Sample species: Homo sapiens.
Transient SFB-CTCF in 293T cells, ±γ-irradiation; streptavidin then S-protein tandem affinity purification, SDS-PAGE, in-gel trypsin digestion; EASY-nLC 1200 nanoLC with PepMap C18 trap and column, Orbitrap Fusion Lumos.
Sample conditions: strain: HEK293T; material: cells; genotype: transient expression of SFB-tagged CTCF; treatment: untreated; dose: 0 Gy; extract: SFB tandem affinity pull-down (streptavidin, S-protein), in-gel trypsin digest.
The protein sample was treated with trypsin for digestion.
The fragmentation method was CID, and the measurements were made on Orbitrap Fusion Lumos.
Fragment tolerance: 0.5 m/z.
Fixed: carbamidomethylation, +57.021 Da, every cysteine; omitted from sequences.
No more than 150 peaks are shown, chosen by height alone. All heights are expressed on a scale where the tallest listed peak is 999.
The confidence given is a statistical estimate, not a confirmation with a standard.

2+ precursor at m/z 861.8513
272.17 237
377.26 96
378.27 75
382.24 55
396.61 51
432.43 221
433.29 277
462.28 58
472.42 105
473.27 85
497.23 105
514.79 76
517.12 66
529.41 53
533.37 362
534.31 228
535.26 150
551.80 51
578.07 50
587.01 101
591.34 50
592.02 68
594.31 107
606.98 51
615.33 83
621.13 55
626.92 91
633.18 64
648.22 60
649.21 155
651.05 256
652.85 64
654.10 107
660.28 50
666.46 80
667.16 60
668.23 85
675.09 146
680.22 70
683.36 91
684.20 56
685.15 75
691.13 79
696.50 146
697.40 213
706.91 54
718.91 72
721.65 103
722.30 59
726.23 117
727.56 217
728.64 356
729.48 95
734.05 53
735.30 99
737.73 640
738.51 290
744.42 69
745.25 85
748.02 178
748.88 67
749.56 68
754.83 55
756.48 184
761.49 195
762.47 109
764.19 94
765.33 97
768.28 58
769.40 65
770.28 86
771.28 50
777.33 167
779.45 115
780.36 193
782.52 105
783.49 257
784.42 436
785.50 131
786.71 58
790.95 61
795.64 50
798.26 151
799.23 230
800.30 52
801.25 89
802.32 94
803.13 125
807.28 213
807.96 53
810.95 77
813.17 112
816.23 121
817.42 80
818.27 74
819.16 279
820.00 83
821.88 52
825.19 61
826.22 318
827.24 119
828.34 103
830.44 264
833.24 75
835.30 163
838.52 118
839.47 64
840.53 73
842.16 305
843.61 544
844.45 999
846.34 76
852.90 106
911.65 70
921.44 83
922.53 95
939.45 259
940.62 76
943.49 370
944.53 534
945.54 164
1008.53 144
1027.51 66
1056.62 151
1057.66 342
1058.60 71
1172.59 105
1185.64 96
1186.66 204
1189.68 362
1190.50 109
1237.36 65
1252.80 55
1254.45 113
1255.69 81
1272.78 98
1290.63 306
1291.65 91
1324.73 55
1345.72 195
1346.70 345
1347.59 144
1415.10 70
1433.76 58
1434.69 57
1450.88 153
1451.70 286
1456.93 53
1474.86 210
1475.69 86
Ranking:
  TFQCELCSYTCPR with an M+1 precursor (35%)
  TFQ[Deamidated]CELCSYTCPR (15%)
The 1 Da shift has two readings: isotope or deamidation.
Neutral mass: 1721.688 Da (M+1 peak)
Interpreted peaks (first sequence): y2 (272.17), y3 (432.43), y4 (533.37), y5 (696.50), y6 (783.49), y7 (943.49), y7(2+) (472.42), y8 (1056.62), y9 (1185.64), y10 (1345.72), y11(2+) (737.73), y12(2+) (810.95), b3 (377.26), b5 (666.46), b6 (779.45), b7 (939.45), b9 (1189.68), b10 (1290.63), b6-18 (761.49), b7-18 (921.44), b8-18 (1008.53), b9-17 (1172.59), b6-18+i (762.47), b7+i (940.62), b9+i (1190.50), b10+i (1291.65)